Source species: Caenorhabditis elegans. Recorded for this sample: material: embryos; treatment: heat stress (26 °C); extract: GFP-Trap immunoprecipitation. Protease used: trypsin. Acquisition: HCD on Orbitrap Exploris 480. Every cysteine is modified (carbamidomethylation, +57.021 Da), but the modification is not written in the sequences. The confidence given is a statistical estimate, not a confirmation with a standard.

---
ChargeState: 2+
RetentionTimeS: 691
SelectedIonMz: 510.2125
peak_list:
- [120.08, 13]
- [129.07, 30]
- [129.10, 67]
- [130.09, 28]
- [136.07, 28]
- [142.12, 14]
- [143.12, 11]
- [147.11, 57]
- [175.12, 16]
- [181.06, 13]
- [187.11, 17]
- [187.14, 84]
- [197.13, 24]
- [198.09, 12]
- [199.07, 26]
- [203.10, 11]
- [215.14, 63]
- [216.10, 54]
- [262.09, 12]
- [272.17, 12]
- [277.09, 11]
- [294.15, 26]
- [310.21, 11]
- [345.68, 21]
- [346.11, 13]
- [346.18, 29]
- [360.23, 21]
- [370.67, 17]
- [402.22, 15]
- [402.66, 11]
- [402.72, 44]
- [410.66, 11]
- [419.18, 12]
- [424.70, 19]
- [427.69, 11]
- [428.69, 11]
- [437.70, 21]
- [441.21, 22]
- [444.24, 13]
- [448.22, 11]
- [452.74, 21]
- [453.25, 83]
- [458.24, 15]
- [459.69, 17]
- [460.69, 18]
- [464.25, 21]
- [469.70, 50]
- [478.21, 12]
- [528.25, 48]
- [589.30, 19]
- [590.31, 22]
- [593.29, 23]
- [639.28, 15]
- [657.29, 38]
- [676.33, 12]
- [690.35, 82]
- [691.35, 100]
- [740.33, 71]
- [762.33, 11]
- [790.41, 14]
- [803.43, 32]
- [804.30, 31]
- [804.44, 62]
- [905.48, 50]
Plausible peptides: {"TNM(ox)ESFM(ox)K": "99%"}
Modifications: oxidation on M3 and oxidation on M7
Calculated monoisotopic mass: 1018.4100 Da
Cleavages seen: 7 of 7
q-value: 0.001
Organism: Caenorhabditis elegans
Precursor neutral mass: 1018.410 Da
Assigned peaks: {"y6-CH4SO+": 740.33, "y1-H2O+": 129.10, "y1+": 147.11, "b2+": 216.10, "y4+": 528.25, "y5+": 657.29, "y1-NH3+": 130.09, "y2+": 294.15, "b2-NH3+": 199.07, "y5-CH4SO+": 593.29, "y3+": 441.21, "y4-CH4SO+": 464.25, "y7++": 459.69, "y6-CH4SO++": 370.67, "y5-H2O+": 639.28, "b3-NH3+": 346.11, "imm F": 120.08, "b2-H2O+": 198.09, "y6++": 402.66, "y7-CH4SO++": 427.69}